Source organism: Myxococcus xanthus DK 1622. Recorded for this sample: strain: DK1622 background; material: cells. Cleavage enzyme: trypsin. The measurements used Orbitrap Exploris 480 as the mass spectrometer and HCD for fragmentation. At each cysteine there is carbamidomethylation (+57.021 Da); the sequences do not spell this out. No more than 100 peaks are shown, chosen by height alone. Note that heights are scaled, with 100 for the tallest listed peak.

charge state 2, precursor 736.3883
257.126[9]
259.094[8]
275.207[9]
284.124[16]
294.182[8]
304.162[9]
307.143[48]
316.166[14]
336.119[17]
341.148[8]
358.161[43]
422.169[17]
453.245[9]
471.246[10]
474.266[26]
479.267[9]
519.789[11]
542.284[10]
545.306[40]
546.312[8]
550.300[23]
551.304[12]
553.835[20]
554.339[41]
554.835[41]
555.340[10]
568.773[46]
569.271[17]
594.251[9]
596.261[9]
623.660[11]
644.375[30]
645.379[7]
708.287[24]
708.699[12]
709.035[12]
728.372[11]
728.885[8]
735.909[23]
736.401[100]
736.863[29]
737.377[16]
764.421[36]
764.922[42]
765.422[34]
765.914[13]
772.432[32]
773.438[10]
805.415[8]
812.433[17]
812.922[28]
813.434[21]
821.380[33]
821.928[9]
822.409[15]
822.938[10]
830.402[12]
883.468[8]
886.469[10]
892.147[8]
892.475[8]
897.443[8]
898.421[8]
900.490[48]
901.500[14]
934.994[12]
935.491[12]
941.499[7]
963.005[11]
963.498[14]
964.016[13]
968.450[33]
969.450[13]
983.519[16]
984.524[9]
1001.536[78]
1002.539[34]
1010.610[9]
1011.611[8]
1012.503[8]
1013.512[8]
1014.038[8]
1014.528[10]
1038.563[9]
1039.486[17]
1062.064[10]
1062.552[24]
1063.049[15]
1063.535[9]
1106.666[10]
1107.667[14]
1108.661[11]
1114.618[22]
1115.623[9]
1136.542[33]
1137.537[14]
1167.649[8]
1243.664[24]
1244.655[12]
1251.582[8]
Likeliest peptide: VEELTQQVAGLER
Confidence: 99%
Mods: none
Monoisotopic mass: 1470.7678 Da
Explained intensity: 26%
Cleavages seen: 9 of 12
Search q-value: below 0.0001
Protein match: General secretory system II protein E, N-terminal domain protein (MXAN_3836, Q1D5Q5)
Protein's organism: Myxococcus xanthus
Precursor neutral mass: 1470.762 Da
Residues the ladder does not order: V1-E2, G10-L11, E12-R13
Labelled peaks: 304.162 y2; 358.161 b3; 471.246 b4; 474.266 y4; 545.306 y5; 546.312 y5+i; 644.375 y6; 645.379 y6+i; 772.432 y7; 773.438 y7+i; 883.468 y8-NH3; 900.490 y8; 901.500 y8+i; 983.519 y9-H2O; 984.524 y9-H2O+i; 1001.536 y9; 1002.539 y9+i; 1114.618 y10; 1115.623 y10+i; 1243.664 y11